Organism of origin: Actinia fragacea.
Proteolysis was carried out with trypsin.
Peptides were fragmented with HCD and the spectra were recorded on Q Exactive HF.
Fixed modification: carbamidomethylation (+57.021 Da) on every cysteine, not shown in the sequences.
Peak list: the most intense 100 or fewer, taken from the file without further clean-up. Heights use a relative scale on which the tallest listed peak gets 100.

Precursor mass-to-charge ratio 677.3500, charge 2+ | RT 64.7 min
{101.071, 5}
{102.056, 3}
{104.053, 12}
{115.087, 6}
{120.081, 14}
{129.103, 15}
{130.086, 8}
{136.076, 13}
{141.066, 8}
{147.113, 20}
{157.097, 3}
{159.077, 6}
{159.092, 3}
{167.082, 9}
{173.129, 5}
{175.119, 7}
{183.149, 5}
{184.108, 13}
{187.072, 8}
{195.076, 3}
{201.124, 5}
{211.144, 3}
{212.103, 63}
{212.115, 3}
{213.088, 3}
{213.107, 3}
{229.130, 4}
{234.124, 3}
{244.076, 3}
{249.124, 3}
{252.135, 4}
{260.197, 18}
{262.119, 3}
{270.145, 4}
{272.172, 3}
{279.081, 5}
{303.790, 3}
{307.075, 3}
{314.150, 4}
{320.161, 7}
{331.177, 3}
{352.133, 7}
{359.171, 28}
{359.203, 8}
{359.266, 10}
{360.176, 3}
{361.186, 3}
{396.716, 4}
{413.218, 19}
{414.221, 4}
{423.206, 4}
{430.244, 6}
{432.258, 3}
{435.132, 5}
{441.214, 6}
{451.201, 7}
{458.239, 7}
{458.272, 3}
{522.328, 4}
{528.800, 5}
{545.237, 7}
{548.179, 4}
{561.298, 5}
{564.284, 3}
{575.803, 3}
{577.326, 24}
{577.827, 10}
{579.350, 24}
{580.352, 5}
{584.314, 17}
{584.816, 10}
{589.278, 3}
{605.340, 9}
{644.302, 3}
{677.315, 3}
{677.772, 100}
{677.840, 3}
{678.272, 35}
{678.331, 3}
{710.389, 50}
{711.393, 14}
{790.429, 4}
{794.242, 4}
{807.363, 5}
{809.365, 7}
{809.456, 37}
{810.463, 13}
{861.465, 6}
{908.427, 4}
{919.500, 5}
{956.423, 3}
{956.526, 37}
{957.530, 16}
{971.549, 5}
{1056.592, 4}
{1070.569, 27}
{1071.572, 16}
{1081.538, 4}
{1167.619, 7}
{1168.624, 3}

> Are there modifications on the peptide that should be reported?
No modification to report.

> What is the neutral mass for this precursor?
1352.685 Da, calculated as (m/z − 1.00728) × 2.

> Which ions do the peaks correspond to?
147.113,y1 +K
260.197,y2 +L
359.266,y3 +V
522.328,y4 +Y
579.350,y5 +G
710.389,y6 +M
809.456,y7 +V
956.526,y8 +F
1070.569,y9 +N
1167.619,y10 +P
584.314,y10(2+)
187.072,b2 +AD
545.237,b5 +PNF
644.302,b6 +V
129.103,y1-H2O
130.086,y1-NH3
396.716,y7-NH3(2+)
575.803,y10-NH3(2+)
159.077,a2
184.108,int(PN-CO)
212.103,int(PN)
213.088,int(DP)
234.124,int(NF-CO)
262.119,int(NF)
320.161,int(GYV)
352.133,int(MGY)
359.171,int(PNF)
361.186,int(NFV)
451.201,int(VMGY)
458.239,int(PNFV)
589.278,int(PNFVM)
104.053,M immonium
120.081,F immonium
136.076,Y immonium
213.107,int(PN) M+1
360.176,int(PNF) M+1
580.352,y5 M+1
584.816,y10(2+) M+1
711.393,y6 M+1
810.463,y7 M+1
957.530,y8 M+1
1071.572,y9 M+1
1168.624,y10 M+1

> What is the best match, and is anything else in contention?
ADPNFVMGYVLK (99%)

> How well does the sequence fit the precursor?
The expected m/z is 677.3472, making the error +4.1 ppm.